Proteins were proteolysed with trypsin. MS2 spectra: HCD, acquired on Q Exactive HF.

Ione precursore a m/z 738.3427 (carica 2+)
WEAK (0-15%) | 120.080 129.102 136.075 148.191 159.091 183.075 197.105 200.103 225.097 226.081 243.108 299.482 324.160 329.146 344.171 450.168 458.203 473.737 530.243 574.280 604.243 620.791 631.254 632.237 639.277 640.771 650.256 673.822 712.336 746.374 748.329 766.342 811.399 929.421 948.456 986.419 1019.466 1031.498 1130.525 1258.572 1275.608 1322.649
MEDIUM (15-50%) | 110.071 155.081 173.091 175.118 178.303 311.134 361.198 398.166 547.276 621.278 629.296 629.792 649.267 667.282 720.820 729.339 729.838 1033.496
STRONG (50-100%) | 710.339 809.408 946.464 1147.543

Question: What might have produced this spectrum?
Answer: EAQNSHVYWWR [0.99]

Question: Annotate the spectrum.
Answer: y1 at 175.118 | y2 at 361.198 | y3 at 547.276 | y4 at 710.339 | y5 at 809.408 | y6 at 946.464 | y6++ at 473.737 | y7 at 1033.496 | y8 at 1147.543 | y8++ at 574.280 | y9 at 1275.608 | y10++ at 673.822 | b3 at 329.146 | b6 at 667.282 | b7 at 766.342 | b8 at 929.421 | y2-NH3 at 344.171 | y3-NH3 at 530.243 | y8-NH3 at 1130.525 | y9-NH3 at 1258.572 | y9-H2O++ at 629.296 | y9-NH3++ at 629.792 | b2-H2O at 183.075 | b3-H2O at 311.134 | b6-H2O at 649.267 | b6-NH3 at 650.256 | b7-H2O at 748.329 | a2 at 173.091 | parent-H2O++ at 729.339 | parent-NH3++ at 729.838 | internal-SH-CO at 197.105 | internal-AQ at 200.103 | internal-SH at 225.097 | internal-QN at 243.108 | imm. H at 110.071 | imm. Y at 136.075 | imm. W at 159.091

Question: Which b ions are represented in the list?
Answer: b3, b6, b7 and b8.

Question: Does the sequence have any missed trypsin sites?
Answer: Count: 0.

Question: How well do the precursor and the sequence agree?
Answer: The error is -2.3 ppm relative to the theoretical m/z of 738.3444.